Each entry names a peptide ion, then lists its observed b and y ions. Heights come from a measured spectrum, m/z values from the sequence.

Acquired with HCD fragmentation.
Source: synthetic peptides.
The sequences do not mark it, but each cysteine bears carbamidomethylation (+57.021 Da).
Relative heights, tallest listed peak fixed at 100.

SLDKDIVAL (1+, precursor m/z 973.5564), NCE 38
201.123	34	b2
316.150	10	b3
444.245	12	b4
559.272	100	b5
672.356	12	b6

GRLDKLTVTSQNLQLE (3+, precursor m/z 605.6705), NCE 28
148.060	45	y1
214.130	2	b2
261.145	73	y2
327.214	1	b3
342.214	1	b6(2+)
389.203	6	y3
392.737	1	b7(2+)
442.272	4	b8(2+)
492.795	5	b9(2+)
502.287	1	y4
536.311	6	b10(2+)
570.336	3	b5
600.341	23	b11(2+)
657.362	100	b12(2+)
683.420	3	b6
687.385	1	y12(2+)
713.904	43	b13(2+)
744.389	1	y6
777.934	81	b14(2+)
784.468	3	b7
834.476	9	b15(2+)
883.536	5	b8
984.584	2	b9
1071.616	1	b10
1199.674	1	b11
1313.717	1	b12
1426.801	1	b13

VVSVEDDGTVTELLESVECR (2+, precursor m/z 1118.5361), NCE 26
175.119	12	y1
199.144	13	b2
286.176	14	b3
335.150	19	y2
385.245	6	b4
464.192	51	y3
514.287	12	b5
563.261	22	y4
629.314	12	b6
650.293	70	y5
744.341	15	b7
779.335	70	y6
801.362	2	b8
892.419	61	y7
902.410	16	b9
926.417	9	y16(2+)
975.952	11	y17(2+)
1001.479	12	b10
1005.503	45	y8
1019.468	22	y18(2+)
1102.526	5	b11
1134.546	31	y9
1231.569	4	b12
1235.594	100	y10
1334.662	39	y11
1344.653	8	b13
1435.710	11	y12
1457.737	5	b14
1492.731	17	y13
1586.780	2	b15
1607.758	9	y14
1722.785	10	y15
1851.828	6	y16

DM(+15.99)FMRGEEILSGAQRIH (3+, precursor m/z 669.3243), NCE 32
156.077	100	y1
263.070	6	b2
269.161	5	y2
312.682	4	y5(2+)
341.193	5	y6(2+)
384.709	15	y7(2+)
425.262	3	y3
441.251	11	y8(2+)
506.697	8	b8(2+)
553.320	9	y4
563.239	5	b9(2+)
624.358	5	y5
681.379	23	y6
768.411	54	y7
869.406	6	b15(2+)
872.452	6	y15(2+)
881.495	17	y8
1012.386	29	b8
1125.470	16	b9

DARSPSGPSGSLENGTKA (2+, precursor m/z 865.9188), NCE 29
218.150	34	y2
319.198	8	y3
343.172	18	b3
376.219	17	y4
430.204	16	b4
490.262	19	y5
614.289	16	b6
619.305	9	y6
621.291	6	b13(2+)
671.311	19	b7
678.313	5	b14(2+)
706.824	8	b15(2+)
772.887	13	y16(2+)
808.405	100	y17(2+)
821.395	14	b17(2+)
855.396	11	b9
876.442	7	y9
999.449	14	b11
1060.527	7	y11
1112.533	20	b12
1117.548	10	y12
1241.576	34	b13
1301.633	8	y14
1355.619	10	b14
1513.688	8	b16